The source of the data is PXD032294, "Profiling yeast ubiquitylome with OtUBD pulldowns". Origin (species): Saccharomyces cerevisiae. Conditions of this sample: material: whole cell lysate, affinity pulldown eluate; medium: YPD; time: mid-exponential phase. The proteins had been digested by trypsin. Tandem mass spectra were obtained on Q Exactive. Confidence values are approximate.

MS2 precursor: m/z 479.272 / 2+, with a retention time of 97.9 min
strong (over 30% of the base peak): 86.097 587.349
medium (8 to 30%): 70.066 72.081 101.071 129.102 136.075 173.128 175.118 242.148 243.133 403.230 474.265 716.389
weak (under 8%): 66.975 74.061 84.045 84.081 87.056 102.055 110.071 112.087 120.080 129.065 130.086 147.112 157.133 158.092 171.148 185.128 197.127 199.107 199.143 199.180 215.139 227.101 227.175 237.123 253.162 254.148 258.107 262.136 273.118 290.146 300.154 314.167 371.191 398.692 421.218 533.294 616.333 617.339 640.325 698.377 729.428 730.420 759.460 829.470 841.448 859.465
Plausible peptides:
1. GALELALDR: near certain
Modifications: none
Chemical formula: C41H72N12O14
Calculated mass: 956.5291 Da
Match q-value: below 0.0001
Protein match: eIF-2-alpha kinase activator GCN1 (GCN1, P33892)
Residues: 2080-2088
Precursor neutral mass: 956.529 Da
Order not fixed by the main ion series: G1-A2
Peak labels:
- 86.097: imm(L/I)
- 587.349: y5
- 474.265: y4
- 716.389: y6
- 175.118: y1
- 243.133: int LE
- 242.148: b3
- 403.230: y3
- 101.071: a2
- 215.139: int LE-CO
- 698.377: y6-H2O
- 129.065: b2
- 84.045: imm(E-H2O)
- 290.146: y2
- 829.470: y7
- 371.191: b4
- 157.133: int AL-CO
- 102.055: imm(E)
- 273.118: y2-NH3
- 112.087: imm(R-NH3)
- 185.128: int AL
- 158.092: y1-NH3
- 300.154: int ALD
- 314.167: int ALE